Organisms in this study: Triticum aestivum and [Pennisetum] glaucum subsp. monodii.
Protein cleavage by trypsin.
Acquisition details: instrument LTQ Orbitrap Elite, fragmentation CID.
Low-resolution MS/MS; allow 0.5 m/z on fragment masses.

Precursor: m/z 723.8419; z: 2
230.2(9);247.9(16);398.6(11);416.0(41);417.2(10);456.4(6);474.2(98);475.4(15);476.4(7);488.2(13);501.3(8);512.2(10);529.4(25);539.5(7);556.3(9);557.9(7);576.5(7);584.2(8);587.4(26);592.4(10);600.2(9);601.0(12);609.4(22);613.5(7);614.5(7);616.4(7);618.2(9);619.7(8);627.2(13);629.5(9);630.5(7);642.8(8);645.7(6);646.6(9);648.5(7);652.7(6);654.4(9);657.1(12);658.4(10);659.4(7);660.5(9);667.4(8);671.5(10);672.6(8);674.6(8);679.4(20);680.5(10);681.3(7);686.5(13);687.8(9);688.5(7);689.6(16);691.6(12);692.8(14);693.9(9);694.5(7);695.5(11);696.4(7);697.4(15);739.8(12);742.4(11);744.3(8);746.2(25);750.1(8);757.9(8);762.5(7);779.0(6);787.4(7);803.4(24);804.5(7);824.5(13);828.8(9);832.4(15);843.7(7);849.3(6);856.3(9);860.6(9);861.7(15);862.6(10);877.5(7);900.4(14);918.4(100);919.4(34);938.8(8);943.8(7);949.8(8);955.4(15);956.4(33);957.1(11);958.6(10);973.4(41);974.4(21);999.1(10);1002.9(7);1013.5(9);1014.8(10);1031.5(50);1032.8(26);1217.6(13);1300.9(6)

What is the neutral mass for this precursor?
It is 1445.669 Da, since (m/z − 1.00728) × 2 gives that value.

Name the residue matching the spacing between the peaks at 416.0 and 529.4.
The interval measures 113.4 and matches leucine or isoleucine (L/I), residue mass 113.1.

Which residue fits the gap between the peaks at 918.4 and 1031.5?
For a gap of 113.1, the match is leucine or isoleucine (L/I), with residue mass 113.1.

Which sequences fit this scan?
DNWIDTDLPETK - 0.99

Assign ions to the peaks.
918.4 = y8; 474.2 = y4; 1031.5 = y9; 416.0 = b3; 973.4 = b8; 919.4 = y8 13C; 956.4 = b8-NH3; 587.4 = y5; 529.4 = b4; 803.4 = y7; 609.4 = y10 2+; 974.4 = b8 13C; 955.4 = b8-H2O; 475.4 = y4 13C; 900.4 = y8-H2O; 627.2 = b5-NH3; 1217.6 = y10; 417.2 = b3 13C; 512.2 = b4-NH3; 230.2 = b2 or y2-H2O; 1013.5 = y9-H2O; 501.3 = a4; 616.4 = a5; 804.5 = y7 13C

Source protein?
Phosphatidylinositol-specific phospholipase C X domain-containing protein (LOC123112863, A0A3B6LPX0, Triticum aestivum), residues 234 to 245 (shared; other genes: 2).

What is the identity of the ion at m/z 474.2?
m/z: 474.2 | Ion: y4 | Description: the last 4 residues (PETK), charge 1+